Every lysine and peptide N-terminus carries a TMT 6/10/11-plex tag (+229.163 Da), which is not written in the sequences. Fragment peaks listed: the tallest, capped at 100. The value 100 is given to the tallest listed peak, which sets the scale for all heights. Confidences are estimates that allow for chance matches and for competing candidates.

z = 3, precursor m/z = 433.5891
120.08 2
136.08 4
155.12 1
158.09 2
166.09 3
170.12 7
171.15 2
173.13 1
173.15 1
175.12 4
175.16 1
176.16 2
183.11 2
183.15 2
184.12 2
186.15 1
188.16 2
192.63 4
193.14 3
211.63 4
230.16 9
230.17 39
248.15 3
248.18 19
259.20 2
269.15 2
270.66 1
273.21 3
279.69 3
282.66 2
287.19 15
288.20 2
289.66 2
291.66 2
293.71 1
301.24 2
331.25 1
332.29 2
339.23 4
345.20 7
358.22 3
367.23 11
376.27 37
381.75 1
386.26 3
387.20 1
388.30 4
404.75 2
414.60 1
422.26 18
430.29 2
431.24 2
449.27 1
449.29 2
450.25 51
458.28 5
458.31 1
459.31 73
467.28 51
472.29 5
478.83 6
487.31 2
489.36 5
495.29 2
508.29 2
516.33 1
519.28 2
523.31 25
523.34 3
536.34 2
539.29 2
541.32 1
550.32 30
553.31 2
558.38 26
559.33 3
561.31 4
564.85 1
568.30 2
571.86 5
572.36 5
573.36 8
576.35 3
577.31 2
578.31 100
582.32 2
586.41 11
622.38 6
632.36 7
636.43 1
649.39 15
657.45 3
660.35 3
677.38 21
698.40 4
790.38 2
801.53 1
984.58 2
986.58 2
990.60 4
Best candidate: GYQVVM[Oxidation]K
Confidence: 0.99
Other contenders: none found
PTMs: oxidation on M6 | Precursor error: -1.2 ppm | Matched intensity: 60% | Protein match: Trifunctional enzyme subunit alpha, mitochondrial (Mtpalpha, Q9V397) | Location: 396-402 | Organism: Drosophila melanogaster | Observed mass: 1297.745 Da | Order not fixed by the main ion series: none
Annotation: immonium Y = 136.08 | cleaved tag = 230.17 | a_1+ = 259.20 | b_1+ = 287.19 | y_1+ = 376.27 | a_2+ = 422.26 | b_2+ = 450.25 | y_2-CH4SO+ = 459.31 | y_2+ = 523.31 | a_3+ = 550.32 | y_3-CH4SO+ = 558.38 | b_3+ = 578.31 | y_3+ = 622.38 | a_4+ = 649.39 | y_4-CH4SO+ = 657.45 | b_4-NH3+ = 660.35 | b_4+ = 677.38

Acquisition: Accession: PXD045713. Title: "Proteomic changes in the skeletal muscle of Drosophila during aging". Biological source: Drosophila melanogaster. The proteins had been digested by trypsin. Precursors were fragmented using HCD; instrument: Orbitrap Fusion.